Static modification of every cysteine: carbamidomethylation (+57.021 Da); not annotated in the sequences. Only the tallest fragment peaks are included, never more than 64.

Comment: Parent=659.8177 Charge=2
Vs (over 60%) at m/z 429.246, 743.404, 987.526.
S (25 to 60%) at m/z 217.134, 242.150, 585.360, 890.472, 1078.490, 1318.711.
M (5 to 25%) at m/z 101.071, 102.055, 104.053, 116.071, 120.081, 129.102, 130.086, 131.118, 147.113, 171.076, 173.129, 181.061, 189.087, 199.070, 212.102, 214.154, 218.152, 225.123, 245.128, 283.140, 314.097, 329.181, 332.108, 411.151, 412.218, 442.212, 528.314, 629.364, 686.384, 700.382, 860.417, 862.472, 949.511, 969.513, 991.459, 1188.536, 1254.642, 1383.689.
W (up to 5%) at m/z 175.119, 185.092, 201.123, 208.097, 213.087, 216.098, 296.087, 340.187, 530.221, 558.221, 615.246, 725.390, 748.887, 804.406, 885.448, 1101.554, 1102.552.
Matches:
1. ESDPFGGTVPNAK (prob. 99%)
PTMs: none | Molecular formula: C57H87N15O21 | Theoretical neutral mass: 1317.6201 Da | Precursor mass error: +0.6 ppm | From protein: Exportin-2 (NEMVEDRAFT_v1g185581, A7S4K7) | Organism: Nematostella vectensis
Matched peaks:
m/z 102.055: a1+
m/z 120.081: imm F
m/z 129.102: y1-H2O+
m/z 130.086: y1-NH3+
m/z 147.113: y1+
m/z 185.092: int DP-CO
m/z 189.087: a2+
m/z 199.070: b2-H2O+
m/z 201.123: y2-NH3+
m/z 212.102: int PN
m/z 213.087: int DP
m/z 216.098: int GGT
m/z 217.134: int PF-CO
m/z 218.152: y2+
m/z 245.128: int PF
m/z 283.140: int PNA
m/z 314.097: b3-H2O+
m/z 332.108: b3+
m/z 411.151: b4-H2O+
m/z 412.218: y4-NH3+
m/z 429.246: y4+
m/z 528.314: y5+
m/z 558.221: b5-H2O+
m/z 615.246: b6-H2O+
m/z 629.364: y6+
m/z 686.384: y7+
m/z 725.390: y8-H2O+
m/z 743.404: y8+
m/z 890.472: y9+
m/z 969.513: y10-H2O+
m/z 987.526: y10+
m/z 1102.552: y11+

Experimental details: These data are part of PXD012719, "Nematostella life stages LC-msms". Species: Nematostella vectensis. The protease here was trypsin. The mass spectrometer was Q Exactive. Peaks come from MaxQuant's processed lists, in which most multiply charged fragments are given as 1+.